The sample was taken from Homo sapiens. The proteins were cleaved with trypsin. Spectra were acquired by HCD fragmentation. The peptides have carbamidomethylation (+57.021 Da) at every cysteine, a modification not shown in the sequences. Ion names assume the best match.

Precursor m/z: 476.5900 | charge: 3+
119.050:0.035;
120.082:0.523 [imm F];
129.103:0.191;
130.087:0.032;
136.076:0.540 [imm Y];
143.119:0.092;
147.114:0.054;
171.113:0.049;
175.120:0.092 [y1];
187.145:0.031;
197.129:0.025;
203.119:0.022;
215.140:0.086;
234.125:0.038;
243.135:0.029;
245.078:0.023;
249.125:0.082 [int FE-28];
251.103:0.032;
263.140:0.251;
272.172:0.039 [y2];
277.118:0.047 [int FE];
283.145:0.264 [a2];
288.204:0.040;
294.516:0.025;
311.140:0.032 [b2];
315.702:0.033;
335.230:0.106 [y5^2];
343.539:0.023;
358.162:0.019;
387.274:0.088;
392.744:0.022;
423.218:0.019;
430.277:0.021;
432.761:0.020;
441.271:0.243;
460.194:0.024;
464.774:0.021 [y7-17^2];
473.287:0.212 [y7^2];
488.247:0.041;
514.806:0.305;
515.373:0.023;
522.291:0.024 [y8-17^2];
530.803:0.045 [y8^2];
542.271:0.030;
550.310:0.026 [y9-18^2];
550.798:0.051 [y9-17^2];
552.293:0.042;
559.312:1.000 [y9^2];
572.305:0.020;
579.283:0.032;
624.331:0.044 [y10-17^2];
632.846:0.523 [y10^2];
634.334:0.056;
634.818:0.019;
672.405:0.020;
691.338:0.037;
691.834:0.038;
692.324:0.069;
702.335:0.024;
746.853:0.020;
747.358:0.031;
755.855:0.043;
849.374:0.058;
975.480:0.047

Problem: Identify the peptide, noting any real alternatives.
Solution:
1. YFGDFEKRIPR	probable

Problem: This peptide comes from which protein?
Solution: DNA polymerase beta (POLB, P06746), residues 142 to 152.

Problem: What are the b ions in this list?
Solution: b2.

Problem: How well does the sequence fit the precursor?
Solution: The m/z should be 476.5859 in theory, so the error is +8.7 ppm.

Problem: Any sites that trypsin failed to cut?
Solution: The sequence shows 2: after K7 and R8.